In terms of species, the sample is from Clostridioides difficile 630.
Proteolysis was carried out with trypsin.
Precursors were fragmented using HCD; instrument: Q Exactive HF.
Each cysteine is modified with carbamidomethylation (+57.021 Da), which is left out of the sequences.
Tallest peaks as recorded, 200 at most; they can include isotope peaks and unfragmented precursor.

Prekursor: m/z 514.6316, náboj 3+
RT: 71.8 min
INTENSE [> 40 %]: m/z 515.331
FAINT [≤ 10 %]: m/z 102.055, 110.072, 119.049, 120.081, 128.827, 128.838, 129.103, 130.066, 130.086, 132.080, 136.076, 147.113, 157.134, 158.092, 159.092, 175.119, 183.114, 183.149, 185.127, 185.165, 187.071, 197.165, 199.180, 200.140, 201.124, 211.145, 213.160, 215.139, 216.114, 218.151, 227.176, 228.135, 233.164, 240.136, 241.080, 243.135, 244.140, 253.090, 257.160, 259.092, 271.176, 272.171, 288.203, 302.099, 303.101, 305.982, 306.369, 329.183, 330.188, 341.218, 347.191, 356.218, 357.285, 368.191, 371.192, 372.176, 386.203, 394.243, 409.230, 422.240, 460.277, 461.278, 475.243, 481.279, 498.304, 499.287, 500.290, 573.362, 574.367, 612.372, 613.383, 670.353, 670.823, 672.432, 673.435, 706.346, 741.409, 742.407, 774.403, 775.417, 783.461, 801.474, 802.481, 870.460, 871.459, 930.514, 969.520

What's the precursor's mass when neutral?
Result 1540.873 Da; calc: (m/z − 1.00728) × 3.

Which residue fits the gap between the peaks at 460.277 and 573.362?
The separation is 113.085, consistent with leucine or isoleucine (L/I) at residue mass 113.084.

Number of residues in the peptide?
Peptide length = 13 residues.

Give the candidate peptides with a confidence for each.
KQEILEEVILEAK, near certain

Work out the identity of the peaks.
102.06 [imm(E)] | 129.10 [y1-18] | 130.09 [y1-17] | 147.11 [y1] | 185.17 [internal-VI-28] | 199.18 [internal-IL-28] | 200.14 [y2-18] | 201.12 [y2-17] | 213.16 [internal-VI] | 215.14 [internal-EI-28] | 218.15 [y2] | 227.18 [internal-IL] | 240.14 [b2-17] | 241.08 [internal-EE-18] | 243.14 [internal-EI] | 244.14 [internal-EI isotope] | 257.16 [b2] | 259.09 [internal-EE] | 329.18 [y3-18] | 330.19 [y3-18 isotope] | 347.19 [y3] | 356.22 [internal-EIL] | 368.19 [b3-18] | 371.19 [internal-QEI] | 372.18 [internal-LEE] | 386.20 [b3] | 460.28 [y4] | 461.28 [y4 isotope] | 481.28 [b4-18] | 499.29 [b4] | 500.29 [b4 isotope] | 573.36 [y5] | 574.37 [y5 isotope] | 612.37 [b5] | 672.43 [y6] | 673.44 [y6 isotope] | 741.41 [b6] | 742.41 [b6 isotope] | 783.46 [y7-18] | 801.47 [y7] | 802.48 [y7 isotope] | 870.46 [b7] | 871.46 [b7 isotope] | 930.51 [y8] | 969.52 [b8]

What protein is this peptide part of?
V-type ATP synthase subunit E (atpE, Q184F0), residues 79 to 91.

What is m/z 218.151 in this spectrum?
m/z 218.151 is identified as y2, representing the last 2 residues (AK), charge 1+.

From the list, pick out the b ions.
b2, b3, b4, b5, b6, b7 and b8.

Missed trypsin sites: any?
Missed cleavages: 1; C-terminal to K1.